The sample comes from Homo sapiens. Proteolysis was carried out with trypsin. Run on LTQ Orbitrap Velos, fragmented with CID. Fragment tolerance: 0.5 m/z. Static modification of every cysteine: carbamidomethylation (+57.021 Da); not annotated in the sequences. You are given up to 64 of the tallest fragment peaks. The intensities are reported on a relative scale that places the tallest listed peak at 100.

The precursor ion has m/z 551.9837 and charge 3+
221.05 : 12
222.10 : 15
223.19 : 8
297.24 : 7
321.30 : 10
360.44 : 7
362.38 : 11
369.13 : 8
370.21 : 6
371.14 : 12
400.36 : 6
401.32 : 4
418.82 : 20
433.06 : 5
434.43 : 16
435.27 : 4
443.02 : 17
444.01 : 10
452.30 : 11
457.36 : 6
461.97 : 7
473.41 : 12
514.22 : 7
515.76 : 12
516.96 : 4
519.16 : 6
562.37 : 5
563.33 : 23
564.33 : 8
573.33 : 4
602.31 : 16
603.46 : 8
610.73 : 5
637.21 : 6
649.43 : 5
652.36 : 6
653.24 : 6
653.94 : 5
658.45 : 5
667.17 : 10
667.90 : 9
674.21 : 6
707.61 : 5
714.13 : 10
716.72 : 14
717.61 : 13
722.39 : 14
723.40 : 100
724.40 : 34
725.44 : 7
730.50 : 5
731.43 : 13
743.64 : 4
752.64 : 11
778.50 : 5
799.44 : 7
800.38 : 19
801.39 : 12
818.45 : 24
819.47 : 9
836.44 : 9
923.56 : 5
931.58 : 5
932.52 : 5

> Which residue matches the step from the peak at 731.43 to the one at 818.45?
Measured gap 87.02 versus residue mass 87.03: a match to serine (S).

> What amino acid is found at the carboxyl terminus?
Lysine (K)

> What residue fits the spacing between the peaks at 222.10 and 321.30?
gap=99.20; residue=valine (V); residue mass=99.07

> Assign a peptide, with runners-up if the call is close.
1. K[+4.0251]NILEESLCELVAK[+4.0251] (confidence 99%)

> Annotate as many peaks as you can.
y2 (222.10) | y3 (321.30) | b3 (360.44) | y6²⁺ (362.38) | y7²⁺ (418.82) | y4 (434.43) | y4 13C (435.27) | b4 (473.41) | y5 (563.33) | y5 13C (564.33) | b5 (602.31) | b5 13C (603.46) | y6 (723.40) | y6 13C (724.40) | b6 (731.43) | b13²⁺ or y13-H2O²⁺ (752.64) | b7 (818.45) | b7 13C (819.47) | y7 (836.44) | y8 (923.56) | b8 (931.58)

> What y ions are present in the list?
y2, y3, y4, y5, y6, y7 and y8.

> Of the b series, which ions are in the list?
b3, b4, b5, b6, b7 and b8.

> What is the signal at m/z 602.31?
The m/z 602.31 peak is b5, meaning the first 5 residues (KNILE), charge 1+.

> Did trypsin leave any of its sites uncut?
Count: 0.